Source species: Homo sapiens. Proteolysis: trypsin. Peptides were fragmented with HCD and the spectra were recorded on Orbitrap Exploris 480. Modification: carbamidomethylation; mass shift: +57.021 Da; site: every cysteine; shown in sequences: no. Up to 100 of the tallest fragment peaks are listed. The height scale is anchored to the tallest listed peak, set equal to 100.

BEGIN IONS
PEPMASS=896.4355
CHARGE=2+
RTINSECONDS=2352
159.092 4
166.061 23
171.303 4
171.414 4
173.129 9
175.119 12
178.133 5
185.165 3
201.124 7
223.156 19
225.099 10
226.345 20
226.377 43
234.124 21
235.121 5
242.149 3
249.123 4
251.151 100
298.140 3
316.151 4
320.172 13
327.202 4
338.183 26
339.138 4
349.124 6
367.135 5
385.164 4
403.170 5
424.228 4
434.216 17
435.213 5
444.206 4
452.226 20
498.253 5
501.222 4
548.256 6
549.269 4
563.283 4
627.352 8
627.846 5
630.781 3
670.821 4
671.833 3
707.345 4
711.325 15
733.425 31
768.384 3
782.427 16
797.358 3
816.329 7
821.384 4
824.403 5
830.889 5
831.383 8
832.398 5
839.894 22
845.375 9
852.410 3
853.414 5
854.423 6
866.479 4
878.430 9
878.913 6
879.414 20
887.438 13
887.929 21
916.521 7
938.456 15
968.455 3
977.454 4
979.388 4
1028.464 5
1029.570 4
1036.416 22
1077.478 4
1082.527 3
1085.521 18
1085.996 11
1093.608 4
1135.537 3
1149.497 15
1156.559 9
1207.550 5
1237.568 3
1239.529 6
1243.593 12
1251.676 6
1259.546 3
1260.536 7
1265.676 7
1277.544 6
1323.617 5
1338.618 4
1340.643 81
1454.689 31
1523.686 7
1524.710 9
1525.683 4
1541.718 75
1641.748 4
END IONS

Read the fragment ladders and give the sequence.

Precursor m/z 896.4355, charge 2+, neutral mass 1790.856 Da.

The y ions, taken from the C-terminus, build up from water plus a proton (19.018):
y1 175.119: +156.101 = R
y 548.256: +373.137 = an open gap
y 711.325: +163.069 = Y
y 824.403: +113.078 = L/I
y 938.456: +114.053 = N
y 1085.521: +147.065 = F
y 1156.559: +71.038 = A
y 1243.593: +87.034 = S
y 1340.643: +97.050 = P
y 1454.689: +114.046 = N
y 1541.718: +87.029 = S
Step from the final y ion to the whole peptide (MH+): 250.15 = a gap that could be H + L/I

b series, N-terminal residue first, counted from a proton (1.007):
b2 251.151: +250.144 = a gap that could be H + L/I
b3 338.183: +87.032 = S
b4 452.226: +114.043 = N
b 707.345: +255.119 = an open gap
b 854.423: +147.078 = F
b 968.455: +114.032 = N

So far the sequence reads {250.144}SNPSAFNLY{373.137}R, with masses in place of the unread parts. L stands for leucine or isoleucine, which have the same mass.

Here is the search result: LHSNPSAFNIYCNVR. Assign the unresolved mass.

LH weighs 250.143, for the gap of 250.144.
C(+57.02)NV weighs 373.142, for the gap of 373.137.
Total: 1790.852 Da calculated, 1790.856 Da from the precursor.

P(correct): 99%
Ions assigned:
175.119  y1
223.156  a2
225.099  int. HS
251.151  b2
320.172  b3-H2O
338.183  b3
424.228  a4
434.216  b4-H2O
452.226  b4
548.256  y4
670.821  y11++
707.345  b7
711.325  y5
824.403  y6
830.889  y14-H2O++
831.383  y14-NH3++
839.894  y14++
854.423  b8
887.438  precursor-H2O++
887.929  precursor-NH3++
938.456  y7
968.455  b9
1085.521  y8
1156.559  y9
1243.593  y10
1323.617  y11-NH3
1340.643  y11
1454.689  y12
1541.718  y13